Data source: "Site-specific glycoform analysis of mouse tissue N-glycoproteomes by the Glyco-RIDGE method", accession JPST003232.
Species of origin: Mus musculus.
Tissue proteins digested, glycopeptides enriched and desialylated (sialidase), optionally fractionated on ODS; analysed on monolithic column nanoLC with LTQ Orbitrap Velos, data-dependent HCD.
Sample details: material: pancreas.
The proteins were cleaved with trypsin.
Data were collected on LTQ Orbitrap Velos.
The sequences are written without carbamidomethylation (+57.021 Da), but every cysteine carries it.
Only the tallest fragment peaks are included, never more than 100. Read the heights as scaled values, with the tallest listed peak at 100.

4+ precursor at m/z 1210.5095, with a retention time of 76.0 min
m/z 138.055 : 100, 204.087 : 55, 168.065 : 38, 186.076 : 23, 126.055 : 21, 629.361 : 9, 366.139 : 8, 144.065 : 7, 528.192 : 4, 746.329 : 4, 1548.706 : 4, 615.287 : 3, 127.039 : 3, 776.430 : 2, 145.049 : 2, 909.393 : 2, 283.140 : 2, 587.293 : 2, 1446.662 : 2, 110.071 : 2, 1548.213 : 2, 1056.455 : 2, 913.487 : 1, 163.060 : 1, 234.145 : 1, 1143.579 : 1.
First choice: YSVQHMYFTYN[Glycan:HexNAc4Hex7]LSDTEHFPNAISK 0.90
Modified residues: an N-glycan of composition HexNAc4Hex7 on N11 | Chemical formula: C206H308N36O95S | Backbone bonds with an ion: 9 of 23 | Protein match: Lysosome-associated membrane glycoprotein 1 (Lamp1, P11438) | Protein positions: 105-128 | Observed mass: 4838.009 Da
Interpreted peaks:
- y2, 234.145
- y6, 629.361
- y7, 776.430
- y8, 913.487
- y10, 1143.579
- b5, 615.287
- b6, 746.329
- b7, 909.393
- b8, 1056.455
- a5, 587.293
- ox HexNAc fragment, 138.055
- ox HexNAc fragment, 144.065
- ox HexNAc-2H2O, 168.065
- ox HexNAc-H2O, 186.076
- ox HexNAc, 204.087
- ox HexHexNAc, 366.139
- ox Hex2HexNAc, 528.192
- Y0^2, 1446.662
- Y1^2, 1548.213
- internal PNA, 283.140
- H immonium, 110.071
- Y1^2 iso1, 1548.706